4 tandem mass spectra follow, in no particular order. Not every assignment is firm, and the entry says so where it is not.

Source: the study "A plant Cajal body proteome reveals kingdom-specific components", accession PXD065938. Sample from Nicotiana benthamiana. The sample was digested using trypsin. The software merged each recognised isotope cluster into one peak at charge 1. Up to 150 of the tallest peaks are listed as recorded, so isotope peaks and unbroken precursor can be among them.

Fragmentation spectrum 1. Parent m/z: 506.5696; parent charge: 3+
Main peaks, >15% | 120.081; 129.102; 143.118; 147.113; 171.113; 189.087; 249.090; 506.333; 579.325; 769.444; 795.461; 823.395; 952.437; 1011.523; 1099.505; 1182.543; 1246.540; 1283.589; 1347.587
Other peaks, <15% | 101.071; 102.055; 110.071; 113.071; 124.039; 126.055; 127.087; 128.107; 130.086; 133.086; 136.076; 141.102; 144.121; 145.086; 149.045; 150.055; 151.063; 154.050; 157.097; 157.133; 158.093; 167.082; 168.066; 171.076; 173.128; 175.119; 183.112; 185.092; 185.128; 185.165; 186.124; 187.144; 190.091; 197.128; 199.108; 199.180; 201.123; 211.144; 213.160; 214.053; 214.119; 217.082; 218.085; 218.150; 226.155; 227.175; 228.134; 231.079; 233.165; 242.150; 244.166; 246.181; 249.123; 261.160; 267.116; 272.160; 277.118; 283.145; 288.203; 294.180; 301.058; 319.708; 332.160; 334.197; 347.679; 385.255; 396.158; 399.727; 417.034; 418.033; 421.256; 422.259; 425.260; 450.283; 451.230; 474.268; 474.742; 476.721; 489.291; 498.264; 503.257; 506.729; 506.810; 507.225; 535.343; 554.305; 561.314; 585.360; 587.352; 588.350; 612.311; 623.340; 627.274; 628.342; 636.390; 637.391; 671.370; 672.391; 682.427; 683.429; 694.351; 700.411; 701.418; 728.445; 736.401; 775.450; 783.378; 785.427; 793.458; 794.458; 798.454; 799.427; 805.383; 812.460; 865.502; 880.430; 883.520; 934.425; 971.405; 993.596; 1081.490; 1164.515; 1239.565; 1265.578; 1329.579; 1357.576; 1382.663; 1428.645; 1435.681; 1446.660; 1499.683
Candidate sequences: unidentified
Neutral mass: 1516.687 Da

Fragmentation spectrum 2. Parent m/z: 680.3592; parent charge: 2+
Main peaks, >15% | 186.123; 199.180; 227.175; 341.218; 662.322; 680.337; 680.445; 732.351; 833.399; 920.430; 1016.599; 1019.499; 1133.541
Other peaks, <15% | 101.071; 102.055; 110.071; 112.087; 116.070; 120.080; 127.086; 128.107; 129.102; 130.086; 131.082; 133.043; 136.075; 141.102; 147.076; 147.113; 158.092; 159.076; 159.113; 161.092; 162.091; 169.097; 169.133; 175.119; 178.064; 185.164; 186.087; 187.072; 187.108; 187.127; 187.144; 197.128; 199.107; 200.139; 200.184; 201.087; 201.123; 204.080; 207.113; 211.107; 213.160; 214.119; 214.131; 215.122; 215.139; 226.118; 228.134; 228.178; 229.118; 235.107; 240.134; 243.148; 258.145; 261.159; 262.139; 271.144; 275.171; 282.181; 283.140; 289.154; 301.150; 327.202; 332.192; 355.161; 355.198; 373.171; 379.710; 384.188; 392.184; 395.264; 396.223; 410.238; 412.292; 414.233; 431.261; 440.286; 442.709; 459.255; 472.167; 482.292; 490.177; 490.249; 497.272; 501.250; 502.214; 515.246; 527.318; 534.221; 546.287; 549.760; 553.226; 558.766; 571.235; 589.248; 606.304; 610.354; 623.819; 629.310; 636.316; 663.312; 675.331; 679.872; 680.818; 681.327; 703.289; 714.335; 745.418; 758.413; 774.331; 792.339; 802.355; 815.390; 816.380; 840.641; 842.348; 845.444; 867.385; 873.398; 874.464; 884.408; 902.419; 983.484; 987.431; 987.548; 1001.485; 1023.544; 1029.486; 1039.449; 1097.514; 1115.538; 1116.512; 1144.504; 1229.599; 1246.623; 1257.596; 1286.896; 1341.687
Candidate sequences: {"IINVSTGEDVGQK": "secure"}
Monoisotopic mass: 1358.7042 Da
Share of listed intensity explained: 72%
Backbone bonds with an ion: 12 of 12
Neutral mass: 1358.704 Da
Fragment assignments:
  920.430 y9+
  1133.541 y11+
  199.180 a2+
  341.218 b3+
  227.175 b2+
  833.399 y8+
  1019.499 y10+
  186.123 int(NV-CO)
  732.351 y7+
  332.192 y3+
  431.261 y4+
  214.119 int(NV)
  1116.512 y11-NH3+
  228.134 int(IN)
  546.287 y5+
  412.292 a4+
  440.286 b4+
  902.419 y9-H2O+
  147.113 y1+
  129.102 y1-H2O+
  327.202 int(INV)
  1246.623 y12+
  200.184 a2+ isotope
  675.331 y6+
  169.097 int(VS-H2O)
  228.178 b2+ isotope
  301.150 int(NVS)
  258.145 y2-NH3+
  1115.538 y11-H2O+
  130.086 y1-NH3+
  283.140 int(NVS-H2O)
  275.171 y2+
  815.390 y8-H2O+
  1229.599 y12-NH3+
  414.233 y4-NH3+
  187.108 int(VS)
  1001.485 y10-H2O+
  101.071 imm Q
  187.127 int(NV-CO) isotope
  527.318 b5+
  200.139 int(IN-CO)
  558.766 y11-NH3++
  501.250 y10-H2O++
  187.072 int(GE)
  186.087 int(GQ)
  159.113 int(VS-CO)
  215.122 int(NV) isotope
  623.819 y12++
  158.092 int(GQ-CO)
  714.335 y7-H2O+
  159.076 int(TG)
  816.380 y8-NH3+
  610.354 b6-H2O+
  102.055 imm E
  131.082 int(TG-CO)

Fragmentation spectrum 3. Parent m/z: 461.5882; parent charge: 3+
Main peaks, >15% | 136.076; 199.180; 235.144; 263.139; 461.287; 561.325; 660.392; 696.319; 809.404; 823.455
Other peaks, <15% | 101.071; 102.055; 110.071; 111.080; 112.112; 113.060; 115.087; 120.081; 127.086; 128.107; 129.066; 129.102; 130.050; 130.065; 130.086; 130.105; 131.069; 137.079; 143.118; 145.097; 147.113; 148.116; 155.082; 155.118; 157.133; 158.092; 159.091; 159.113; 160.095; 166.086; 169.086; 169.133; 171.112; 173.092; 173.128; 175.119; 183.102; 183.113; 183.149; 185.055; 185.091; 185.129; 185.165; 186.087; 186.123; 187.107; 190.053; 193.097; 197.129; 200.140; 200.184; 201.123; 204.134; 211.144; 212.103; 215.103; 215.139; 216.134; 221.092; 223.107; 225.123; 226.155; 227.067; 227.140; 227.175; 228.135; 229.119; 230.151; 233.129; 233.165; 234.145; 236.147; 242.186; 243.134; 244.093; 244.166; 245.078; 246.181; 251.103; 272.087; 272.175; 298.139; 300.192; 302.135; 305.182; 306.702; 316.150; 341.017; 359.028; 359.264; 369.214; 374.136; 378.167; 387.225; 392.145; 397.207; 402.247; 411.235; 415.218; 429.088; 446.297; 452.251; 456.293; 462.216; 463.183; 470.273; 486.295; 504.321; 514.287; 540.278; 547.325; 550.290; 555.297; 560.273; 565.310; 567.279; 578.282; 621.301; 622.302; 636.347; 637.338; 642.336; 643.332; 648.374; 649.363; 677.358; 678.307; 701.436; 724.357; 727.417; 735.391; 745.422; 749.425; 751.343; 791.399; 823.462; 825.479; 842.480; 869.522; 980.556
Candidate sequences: {"KPNAEPPTWTLK via the M+1 peak": "favoured"}
Neutral mass: 1381.743 Da (M+1 peak)
Fragment assignments:
  129.102 y1-H2O+
  147.113 y1+
  540.278 b5+
  130.086 y1-NH3+
  842.480 y7+
  102.055 imm E
  159.091 imm W
  745.422 y6+
  637.338 b6+
  411.235 b4+
  727.417 y6-H2O+
  547.325 y4+
  648.374 y5+
  226.155 b2+
  148.116 y1+ isotope
  242.186 y2-H2O+
  160.095 imm W isotope

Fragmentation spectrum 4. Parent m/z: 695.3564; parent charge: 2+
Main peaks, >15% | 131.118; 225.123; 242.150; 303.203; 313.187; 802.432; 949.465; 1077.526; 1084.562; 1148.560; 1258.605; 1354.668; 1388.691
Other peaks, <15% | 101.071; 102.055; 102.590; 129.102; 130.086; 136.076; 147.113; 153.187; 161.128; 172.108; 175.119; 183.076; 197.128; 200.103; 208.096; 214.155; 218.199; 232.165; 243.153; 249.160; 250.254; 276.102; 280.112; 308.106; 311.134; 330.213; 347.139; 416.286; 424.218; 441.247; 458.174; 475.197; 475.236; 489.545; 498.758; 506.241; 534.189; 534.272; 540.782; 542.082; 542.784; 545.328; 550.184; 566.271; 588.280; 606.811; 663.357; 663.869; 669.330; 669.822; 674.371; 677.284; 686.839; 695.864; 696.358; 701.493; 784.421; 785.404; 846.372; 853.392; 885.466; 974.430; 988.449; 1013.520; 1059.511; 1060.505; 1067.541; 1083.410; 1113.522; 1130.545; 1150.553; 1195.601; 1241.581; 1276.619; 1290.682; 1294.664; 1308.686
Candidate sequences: unassigned
Neutral mass: 1388.698 Da